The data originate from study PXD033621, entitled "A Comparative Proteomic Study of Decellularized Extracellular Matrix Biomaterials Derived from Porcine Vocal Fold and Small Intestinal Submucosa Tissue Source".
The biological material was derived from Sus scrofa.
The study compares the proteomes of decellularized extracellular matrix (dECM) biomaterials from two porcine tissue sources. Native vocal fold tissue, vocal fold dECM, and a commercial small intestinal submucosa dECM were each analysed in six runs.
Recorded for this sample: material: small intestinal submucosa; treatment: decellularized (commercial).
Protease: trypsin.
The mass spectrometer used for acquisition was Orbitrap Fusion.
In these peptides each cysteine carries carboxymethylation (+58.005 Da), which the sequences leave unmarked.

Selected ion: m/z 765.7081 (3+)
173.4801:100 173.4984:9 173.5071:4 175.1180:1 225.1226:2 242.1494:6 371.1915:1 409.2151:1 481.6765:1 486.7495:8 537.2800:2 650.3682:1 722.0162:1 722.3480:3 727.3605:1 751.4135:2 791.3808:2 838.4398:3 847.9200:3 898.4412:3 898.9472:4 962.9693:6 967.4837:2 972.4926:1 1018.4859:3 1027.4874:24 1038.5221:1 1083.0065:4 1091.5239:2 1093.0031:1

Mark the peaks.
175.12  y(1) +R
409.22  y(3) +SF
537.28  y(4) +Q
650.37  y(5) +L
751.41  y(6) +T
838.44  y(7) +S
967.48  y(8) +E
1038.52  y(9) +A
791.38  y(13)++
847.92  y(14)++ +L
898.44  y(15)++ +T
962.97  y(16)++ +E
1027.49  y(17)++ +E
1091.52  y(18)++ +Q
242.15  b(2) +LQ
371.19  b(3) +E
1018.49  y(17)-H2O++
1083.01  y(18)-NH3++
225.12  b(2)-NH3
898.95  y(15)++ 13C

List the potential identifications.
LQEETLQ[Deamidated]REEAESTLQSFR, 90%